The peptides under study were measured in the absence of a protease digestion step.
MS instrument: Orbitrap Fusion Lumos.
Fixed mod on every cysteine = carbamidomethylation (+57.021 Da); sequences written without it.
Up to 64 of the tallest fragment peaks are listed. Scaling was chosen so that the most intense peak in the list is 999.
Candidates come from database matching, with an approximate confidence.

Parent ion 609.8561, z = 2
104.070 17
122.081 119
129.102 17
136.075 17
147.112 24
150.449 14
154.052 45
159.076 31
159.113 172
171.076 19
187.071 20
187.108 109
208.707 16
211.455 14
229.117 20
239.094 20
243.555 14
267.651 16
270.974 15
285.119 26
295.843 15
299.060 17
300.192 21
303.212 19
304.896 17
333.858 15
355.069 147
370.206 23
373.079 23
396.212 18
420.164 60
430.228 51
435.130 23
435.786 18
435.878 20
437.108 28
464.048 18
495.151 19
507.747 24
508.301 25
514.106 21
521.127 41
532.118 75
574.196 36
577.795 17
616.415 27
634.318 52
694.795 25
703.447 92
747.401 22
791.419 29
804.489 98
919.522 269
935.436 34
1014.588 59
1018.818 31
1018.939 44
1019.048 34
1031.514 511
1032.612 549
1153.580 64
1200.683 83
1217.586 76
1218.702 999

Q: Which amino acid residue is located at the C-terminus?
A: K, lysine.

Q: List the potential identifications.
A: SVIDTSTIVRK (confidence 0.99)

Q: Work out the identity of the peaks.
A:
| m/z | ion |
|---|---|
| 147.112 | y(1) |
| 303.212 | y(2) |
| 616.415 | y(5) |
| 703.447 | y(6) |
| 804.489 | y(7) |
| 919.522 | y(8) |
| 1032.612 | y(9) |
| 187.108 | b(2) |
| 300.192 | b(3) |
| 129.102 | y(1)-H2O |
| 1014.588 | y(9)-H2O |
| 159.113 | a(2) |
| 1218.702 | parent |

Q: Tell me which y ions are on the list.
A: y1, y2, y5, y6, y7, y8 and y9.